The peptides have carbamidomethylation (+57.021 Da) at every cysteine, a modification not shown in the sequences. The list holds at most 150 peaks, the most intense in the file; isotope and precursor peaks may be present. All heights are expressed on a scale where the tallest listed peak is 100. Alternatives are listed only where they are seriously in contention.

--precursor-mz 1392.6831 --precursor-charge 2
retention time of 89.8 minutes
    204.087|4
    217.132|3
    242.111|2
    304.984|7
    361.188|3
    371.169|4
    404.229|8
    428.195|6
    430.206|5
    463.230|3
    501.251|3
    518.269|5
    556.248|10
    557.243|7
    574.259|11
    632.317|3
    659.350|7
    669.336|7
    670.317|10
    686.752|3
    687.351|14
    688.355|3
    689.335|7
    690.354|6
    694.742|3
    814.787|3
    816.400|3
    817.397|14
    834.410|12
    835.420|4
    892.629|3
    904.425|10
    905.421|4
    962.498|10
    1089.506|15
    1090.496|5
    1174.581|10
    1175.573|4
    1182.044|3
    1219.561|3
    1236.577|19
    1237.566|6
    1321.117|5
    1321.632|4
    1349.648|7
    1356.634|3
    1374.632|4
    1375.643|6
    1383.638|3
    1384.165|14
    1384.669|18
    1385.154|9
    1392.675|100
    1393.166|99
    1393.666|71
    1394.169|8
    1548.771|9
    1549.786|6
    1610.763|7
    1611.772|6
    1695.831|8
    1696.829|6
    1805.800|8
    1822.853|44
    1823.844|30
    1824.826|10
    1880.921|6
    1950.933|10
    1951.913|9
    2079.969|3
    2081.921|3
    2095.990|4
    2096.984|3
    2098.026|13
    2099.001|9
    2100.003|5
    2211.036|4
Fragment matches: y3+ +WAK 404.229, y4+ +N 518.269, y5+ +N 632.317, y6+ +G 689.335, y8+ +GA 817.397, y9+ +S 904.425, y11+ +GQ 1089.506, y12+ +F 1236.577, y13+ +I 1349.648, y15+ +NF 1610.763, y17+ +PD 1822.853, y18+ +K 1950.933, y19+ +F 2098.026, b3+ +SGP 242.111, b6+ +FGQ 574.259, b7+ +I 687.351, b8+ +F 834.410, b9+ +K 962.498, b11+ +PD 1174.581, b14+ +NFI 1548.771, b15+ +F 1695.831, b17+ +GQ 1880.921, b20+ +SGA 2095.990, y4-NH3+ 501.251, y12-NH3+ 1219.561, y17-NH3+ 1805.800, y19-H2O+ 2079.969, b4-H2O+ 371.169, b5-H2O+ 428.195, b6-H2O+ 556.248, b6-NH3+ 557.243, b7-H2O+ 669.336, b7-NH3+ 670.317, b8-H2O+ 816.400, b23-H2O++ 1182.044, a7+ 659.350, precursor-NH3++ 1384.165, precursor++ 1392.675, int PFGQ 430.206, int PFGQIF 690.354, b7+ isotope 688.355, b8+ isotope 835.420, y9+ isotope 905.421, precursor-NH3++ isotope 1384.669, precursor++ isotope 1393.166, precursor++ 2nd isotope 1393.666, precursor++ 3rd isotope 1394.169, b14+ isotope 1549.786, y15+ isotope 1611.772, b15+ isotope 1696.829, y17+ isotope 1823.844, b20+ isotope 2096.984
Leading candidate: SGPFGQIFKPDNFIFGQSGAGNNWAK, 99%
Error: +2.2 ppm
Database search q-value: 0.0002
Order not shown by the fragments: S1-P3, F4-Q6, P10-D11, N12-F13, G16-Q17, G19-A20, W24-K26

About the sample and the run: Digestion: trypsin. Mass spectrometer: Q Exactive HF-X. Fragmentation method: HCD.